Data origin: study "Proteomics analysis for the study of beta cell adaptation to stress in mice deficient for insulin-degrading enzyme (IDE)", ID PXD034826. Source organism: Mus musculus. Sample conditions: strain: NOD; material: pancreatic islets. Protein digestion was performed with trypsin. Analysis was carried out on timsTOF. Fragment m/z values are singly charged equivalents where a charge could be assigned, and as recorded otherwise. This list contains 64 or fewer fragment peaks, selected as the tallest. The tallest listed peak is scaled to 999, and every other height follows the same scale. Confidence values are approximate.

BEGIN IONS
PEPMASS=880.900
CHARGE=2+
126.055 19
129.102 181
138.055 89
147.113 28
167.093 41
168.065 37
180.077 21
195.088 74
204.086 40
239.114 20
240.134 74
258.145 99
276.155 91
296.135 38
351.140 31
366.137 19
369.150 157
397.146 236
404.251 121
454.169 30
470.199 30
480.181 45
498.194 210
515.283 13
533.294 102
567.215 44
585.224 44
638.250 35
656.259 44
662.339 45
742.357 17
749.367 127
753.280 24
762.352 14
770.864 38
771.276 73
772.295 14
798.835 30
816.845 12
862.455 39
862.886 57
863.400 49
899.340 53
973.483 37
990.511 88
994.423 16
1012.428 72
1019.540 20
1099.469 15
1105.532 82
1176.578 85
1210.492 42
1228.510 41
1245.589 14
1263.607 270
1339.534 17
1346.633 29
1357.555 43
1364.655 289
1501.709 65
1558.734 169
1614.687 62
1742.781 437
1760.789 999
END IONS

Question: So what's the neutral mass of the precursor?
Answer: From (m/z − 1.00728) × 2 we get 1759.785 Da.

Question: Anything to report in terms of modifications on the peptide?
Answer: Yes, record deamidation on N2.

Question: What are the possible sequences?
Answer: SN(+0.98)GHTSADQLSEEKEK (prob. 0.95)

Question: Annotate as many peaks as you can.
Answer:
ion	m/z
y1-H2O	129.102
y1	147.113
internal-GH-CO	167.093
internal-GH	195.088
internal-HT	239.114
y2-H2O	258.145
y2	276.155
internal-GHT	296.135
a4	369.150
b4	397.146
y3	404.251
a5	470.199
b5-H2O	480.181
b5	498.194
y4-H2O	515.283
y4	533.294
b6-H2O	567.215
b6	585.224
b7-H2O	638.250
b7	656.259
y5	662.339
y13-H2O++	742.357
y6	749.367
b8-H2O	753.280
y14-H2O++	770.864
b15-H2O++	798.835
y7	862.455
b9	899.340
y8-NH3	973.483
y8	990.511
b10-H2O	994.423
b10	1012.428
b11	1099.469
y9	1105.532
y10	1176.578
b12-H2O	1210.492
b12	1228.510
y11-H2O	1245.589
y11	1263.607
b13-H2O	1339.534
y12-H2O	1346.633
b13	1357.555
y12	1364.655
y13	1501.709
y14	1558.734
b15	1614.687
prec	1760.789

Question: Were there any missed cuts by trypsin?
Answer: The enzyme failed to cut after K14, giving a count of 1.

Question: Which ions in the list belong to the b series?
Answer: b4, b5, b6, b7, b9, b10, b11, b12, b13 and b15.